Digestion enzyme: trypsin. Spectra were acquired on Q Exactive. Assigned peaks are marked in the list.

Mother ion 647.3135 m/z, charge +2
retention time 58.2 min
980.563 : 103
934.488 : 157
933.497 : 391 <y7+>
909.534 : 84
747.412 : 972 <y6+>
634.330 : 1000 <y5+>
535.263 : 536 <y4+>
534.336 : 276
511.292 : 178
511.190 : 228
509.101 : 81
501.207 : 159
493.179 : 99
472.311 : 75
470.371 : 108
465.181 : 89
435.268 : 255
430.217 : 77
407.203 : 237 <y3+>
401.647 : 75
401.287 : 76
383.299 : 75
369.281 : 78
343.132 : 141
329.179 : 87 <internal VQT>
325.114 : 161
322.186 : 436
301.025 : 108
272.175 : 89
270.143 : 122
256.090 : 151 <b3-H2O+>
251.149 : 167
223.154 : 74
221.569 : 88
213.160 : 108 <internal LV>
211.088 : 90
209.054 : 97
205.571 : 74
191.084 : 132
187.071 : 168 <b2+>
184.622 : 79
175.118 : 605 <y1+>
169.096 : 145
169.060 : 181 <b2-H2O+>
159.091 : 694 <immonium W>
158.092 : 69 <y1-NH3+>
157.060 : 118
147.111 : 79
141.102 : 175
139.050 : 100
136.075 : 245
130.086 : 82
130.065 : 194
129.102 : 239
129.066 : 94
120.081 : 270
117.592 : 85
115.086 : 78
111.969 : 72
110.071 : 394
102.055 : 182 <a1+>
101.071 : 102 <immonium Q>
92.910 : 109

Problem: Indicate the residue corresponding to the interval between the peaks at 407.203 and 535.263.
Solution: A residue mass of 128.059, that of glutamine (Q), matches the observed gap of 128.060.

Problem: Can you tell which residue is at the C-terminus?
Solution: R = arginine.

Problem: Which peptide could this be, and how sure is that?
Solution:
  EGSSWLVQTMR	99%

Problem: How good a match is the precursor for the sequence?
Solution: The m/z should be 647.3164 in theory, so the error is -4.5 ppm.

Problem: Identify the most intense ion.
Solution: m/z 634.330 represents y5+, namely the last 5 residues (VQTMR), charge 1+.

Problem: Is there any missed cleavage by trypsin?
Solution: Zero missed sites.

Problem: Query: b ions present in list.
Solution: b2.